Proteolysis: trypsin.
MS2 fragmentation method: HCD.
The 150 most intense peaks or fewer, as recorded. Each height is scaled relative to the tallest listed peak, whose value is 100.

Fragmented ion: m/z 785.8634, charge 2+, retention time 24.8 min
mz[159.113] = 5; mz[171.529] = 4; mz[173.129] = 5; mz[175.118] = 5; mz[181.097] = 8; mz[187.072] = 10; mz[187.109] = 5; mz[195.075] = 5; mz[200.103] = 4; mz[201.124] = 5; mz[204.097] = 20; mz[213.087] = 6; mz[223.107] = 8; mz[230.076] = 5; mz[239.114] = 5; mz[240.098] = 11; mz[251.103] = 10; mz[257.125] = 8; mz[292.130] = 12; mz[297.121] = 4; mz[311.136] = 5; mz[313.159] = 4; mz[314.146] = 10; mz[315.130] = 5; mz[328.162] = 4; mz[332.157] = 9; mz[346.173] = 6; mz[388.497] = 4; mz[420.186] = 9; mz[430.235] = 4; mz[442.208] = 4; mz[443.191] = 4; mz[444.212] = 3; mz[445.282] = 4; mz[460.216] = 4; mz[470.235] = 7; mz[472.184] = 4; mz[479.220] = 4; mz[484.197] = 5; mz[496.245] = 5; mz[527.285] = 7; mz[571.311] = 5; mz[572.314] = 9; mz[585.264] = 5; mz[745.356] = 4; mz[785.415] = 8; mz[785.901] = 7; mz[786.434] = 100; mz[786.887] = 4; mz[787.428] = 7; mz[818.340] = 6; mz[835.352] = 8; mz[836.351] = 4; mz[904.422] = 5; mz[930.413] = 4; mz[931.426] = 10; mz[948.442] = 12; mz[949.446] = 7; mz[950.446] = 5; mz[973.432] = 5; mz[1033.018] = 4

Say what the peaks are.
m/z 204.10: y2
m/z 948.44: b8
m/z 187.07: y2-NH3
m/z 931.43: b8-NH3
m/z 251.10: b2
m/z 314.15: y3-H2O
m/z 332.16: y3
m/z 420.19: YQQ internal
m/z 223.11: a2
m/z 835.35: b7
m/z 470.24: QNNI internal
m/z 949.45: b8 isotope
m/z 818.34: b7-NH3
m/z 346.17: b3-H2O
m/z 315.13: y3-NH3
m/z 950.45: b8 2nd isotope
m/z 460.22: y4
m/z 442.21: y4-H2O
m/z 836.35: b7 isotope
m/z 443.19: y4-NH3
m/z 479.22: b4
m/z 328.16: QQA internal
m/z 444.21: SLDQ internal

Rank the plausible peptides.
1. YSLDQNNIYQQAN - very strong

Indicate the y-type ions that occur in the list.
y2, y3 and y4.